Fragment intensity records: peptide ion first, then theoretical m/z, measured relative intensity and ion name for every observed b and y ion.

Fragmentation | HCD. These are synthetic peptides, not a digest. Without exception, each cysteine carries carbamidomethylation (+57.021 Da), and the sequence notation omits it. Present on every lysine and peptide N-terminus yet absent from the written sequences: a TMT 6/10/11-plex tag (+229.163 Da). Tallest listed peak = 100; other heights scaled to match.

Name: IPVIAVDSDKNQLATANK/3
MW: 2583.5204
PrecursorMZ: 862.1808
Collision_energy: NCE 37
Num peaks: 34
343.254 100 b1
376.276 16 y1
440.307 3 b2
490.319 13 y2
539.375 10 b3
561.356 12 y3
652.460 7 b4
662.403 15 y4
723.446 31 y9^2+
733.441 18 y5
748.958 1 b10^2+
780.959 2 y10^2+
805.980 2 b11^2+
822.565 2 b6
824.475 25 y11^2+
846.525 9 y6
870.009 4 b12^2+
881.989 7 y12^2+
926.551 3 b13^2+
931.523 6 y13^2+
937.592 5 b7
962.069 2 b14^2+
967.041 12 y14^2+
974.583 4 y7
1012.593 1 b15^2+
1023.583 10 y15^2+
1073.118 2 y16^2+
1088.626 5 y8
1105.133 1 b17^2+
1121.644 51 y17^2+
1139.651 4 b9
1445.884 1 y9
1647.943 1 y11
1762.970 1 y12

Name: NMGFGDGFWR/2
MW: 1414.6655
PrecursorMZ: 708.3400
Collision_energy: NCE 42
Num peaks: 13
175.119 77 y1
344.213 45 b1
361.198 11 y2
475.254 15 b2
532.275 29 b3
565.288 100 y4
679.344 8 b4
736.365 7 b5
851.392 26 b6
908.413 23 b7
941.426 7 y8
1055.482 6 b8
1072.467 5 y9

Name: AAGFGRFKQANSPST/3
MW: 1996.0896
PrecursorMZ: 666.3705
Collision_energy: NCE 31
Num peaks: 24
120.066 7 y1
207.098 12 y2
301.207 32 b1
304.150 100 y3
372.244 16 b2
391.182 25 y4
395.232 24 b6^2+
429.266 7 b3
468.766 3 b7^2+
505.225 1 y5
576.334 9 b4
633.356 71 b5
647.395 10 b8^2+
682.878 1 y10^2+
711.424 7 b9^2+
746.943 7 b10^2+
784.923 3 y12^2+
803.965 26 b11^2+
813.433 12 y13^2+
847.481 37 b12^2+
848.952 24 y14^2+
939.523 3 b14^2+
1061.579 3 y8
1208.647 3 y9

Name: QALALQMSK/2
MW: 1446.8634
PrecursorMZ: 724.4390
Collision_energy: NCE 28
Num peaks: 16
358.229 100 b1
376.276 45 y1
429.266 84 b2
463.308 53 y2
542.350 94 b3
594.348 58 y3
613.387 90 b4
722.407 79 y4
726.471 75 b5
835.491 59 y5
854.530 41 b6
906.528 73 y6
985.570 16 b7
1019.612 38 y7
1072.602 11 b8
1090.649 52 y8

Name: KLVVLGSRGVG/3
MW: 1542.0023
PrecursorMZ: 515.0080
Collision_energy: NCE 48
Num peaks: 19
175.108 5 y2
294.218 79 b1^2+
350.760 67 b2^2+
388.230 5 y4
400.294 100 b3^2+
449.828 70 b4^2+
475.262 7 y5
506.370 26 b5^2+
532.284 26 y6
534.881 21 b6^2+
578.397 6 b7^2+
587.428 18 b1
645.368 24 y7
700.512 8 b2
744.436 28 y8
799.581 8 b3
843.505 15 y9
898.649 5 b4
956.589 15 y10

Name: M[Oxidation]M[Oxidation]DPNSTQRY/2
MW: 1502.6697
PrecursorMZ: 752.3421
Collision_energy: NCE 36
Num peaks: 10
338.182 1 y2
377.206 2 b1
466.241 2 y3
567.289 2 y4
639.268 8 b3
654.321 2 y5
850.364 1 b5
865.416 100 y7
980.443 2 y8
1127.479 1 y9

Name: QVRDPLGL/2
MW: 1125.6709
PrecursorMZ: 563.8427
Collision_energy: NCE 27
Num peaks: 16
132.102 3 y1
189.123 11 y2
302.207 1 y3
358.229 8 b1
364.716 100 b4^2+
399.260 17 y4
413.243 2 b5^2+
457.297 3 b2
469.785 21 b6^2+
498.295 18 b7^2+
514.287 3 y5
613.398 3 b3
670.388 1 y6
728.425 12 b4
769.457 4 y7
938.562 2 b6

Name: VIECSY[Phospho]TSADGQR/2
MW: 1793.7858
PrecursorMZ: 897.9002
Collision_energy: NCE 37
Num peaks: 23
175.119 24 y1
303.178 3 y2
329.239 49 b1
360.199 100 y3
442.323 22 b2
475.226 5 y4
546.263 4 y5
571.365 19 b3
633.295 3 y6
731.396 7 b4
734.343 3 y7
818.428 7 b5
977.372 1 y8
1061.458 3 b6
1064.404 3 y9
1162.505 2 b7
1224.435 3 y10
1249.537 1 b8
1320.574 1 b9
1353.478 2 y11
1435.601 7 b10
1466.562 6 y12
1620.681 3 b12

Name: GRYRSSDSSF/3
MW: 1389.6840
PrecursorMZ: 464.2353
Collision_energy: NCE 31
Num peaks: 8
166.086 100 y1
222.150 7 b2^2+
253.118 27 y2
381.732 7 b4^2+
468.764 10 b6^2+
526.278 87 b7^2+
569.794 33 b8^2+
613.310 33 b9^2+

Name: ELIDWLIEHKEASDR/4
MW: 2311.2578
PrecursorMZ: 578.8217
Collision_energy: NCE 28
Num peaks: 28
175.119 20 y1
357.863 15 y7^3+
359.213 7 b1
377.178 3 y3
400.877 6 y8^3+
438.572 14 y9^3+
448.215 8 y4
467.761 23 y6^2+
472.297 22 b2
476.267 7 y10^3+
536.291 55 y7^2+
538.293 9 y11^3+
577.258 10 y5
585.381 16 b3
600.812 75 y8^2+
622.357 1 b11^3+
657.354 100 y9^2+
689.882 2 b9^2+
700.408 96 b4
713.389 4 b14^3+
713.896 28 y10^2+
806.936 7 y11^2+
864.449 5 y12^2+
886.487 53 b5
934.516 1 y6
999.571 26 b6
1112.655 3 b7
1241.698 3 b8

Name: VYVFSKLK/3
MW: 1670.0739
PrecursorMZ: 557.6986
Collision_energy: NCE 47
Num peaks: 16
329.239 100 b1
376.276 72 y1
423.812 4 y3^2+
467.328 9 y4^2+
489.360 38 y2
492.302 94 b2
540.863 17 y5^2+
590.397 15 y6^2+
591.370 57 b3
591.868 3 b6^2+
671.929 10 y7^2+
738.439 22 b4
825.471 12 b5
846.618 5 y3
933.650 8 y4
1080.718 10 y5

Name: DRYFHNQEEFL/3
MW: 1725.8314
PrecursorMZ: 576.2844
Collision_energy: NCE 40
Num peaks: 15
132.102 35 y1
251.153 7 b2^2+
279.170 25 y2
332.684 2 b3^2+
345.197 16 b1
406.219 6 b4^2+
474.748 61 b5^2+
501.298 6 b2
531.770 100 b6^2+
595.799 82 b7^2+
660.320 71 b8^2+
724.841 31 b9^2+
811.430 9 b4
948.489 8 b5
1062.532 5 b6

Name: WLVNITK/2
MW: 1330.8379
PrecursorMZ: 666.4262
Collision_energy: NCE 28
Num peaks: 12
376.276 37 y1
416.250 93 b1
477.323 75 y2
529.334 97 b2
590.407 25 y3
628.402 90 b3
704.450 100 y4
742.445 34 b4
803.519 79 y5
855.529 51 b5
916.603 73 y6
956.577 16 b6